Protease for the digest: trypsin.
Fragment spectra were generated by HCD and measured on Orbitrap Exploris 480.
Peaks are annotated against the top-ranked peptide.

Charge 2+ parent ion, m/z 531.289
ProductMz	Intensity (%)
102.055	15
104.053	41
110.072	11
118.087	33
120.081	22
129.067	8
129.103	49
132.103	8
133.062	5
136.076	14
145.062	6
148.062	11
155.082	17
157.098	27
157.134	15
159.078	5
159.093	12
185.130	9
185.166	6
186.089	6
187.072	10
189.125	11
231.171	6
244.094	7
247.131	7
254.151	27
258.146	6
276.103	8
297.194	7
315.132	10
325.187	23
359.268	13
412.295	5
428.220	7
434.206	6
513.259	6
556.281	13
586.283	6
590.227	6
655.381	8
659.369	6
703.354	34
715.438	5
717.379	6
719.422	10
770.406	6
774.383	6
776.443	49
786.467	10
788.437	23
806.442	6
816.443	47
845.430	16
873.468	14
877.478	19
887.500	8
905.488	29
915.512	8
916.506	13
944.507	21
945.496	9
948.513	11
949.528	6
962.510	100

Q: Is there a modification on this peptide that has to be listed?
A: Nope.

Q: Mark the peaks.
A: immonium E at 102.055, y1 at 118.087, immonium F at 120.081, int GA at 129.067, a2 at 129.103, b2 at 157.098, int GE-CO at 159.078, int GE at 187.072, y2 at 189.125, int GEG at 244.094, a3 at 258.146, b6 at 556.281, y7 at 719.422, y8 at 776.443, b8 at 816.443, b9 at 873.468, y9 at 905.488, a10 at 916.506, b10 at 944.507, y10-NH3 at 945.496, y10 at 962.510

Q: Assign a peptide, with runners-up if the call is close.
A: VGEGGRLFGAV
Probability: 90%

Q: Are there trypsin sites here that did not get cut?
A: Uncut after R6; total 1.

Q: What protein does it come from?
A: Large ribosomal subunit protein bL9 (rplI, A0A1M6D412, Desulfofundulus thermosubterraneus), residues 83 to 93.

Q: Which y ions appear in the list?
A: y1, y2, y7, y8, y9 and y10.

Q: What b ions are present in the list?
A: b2, b6, b8, b9 and b10.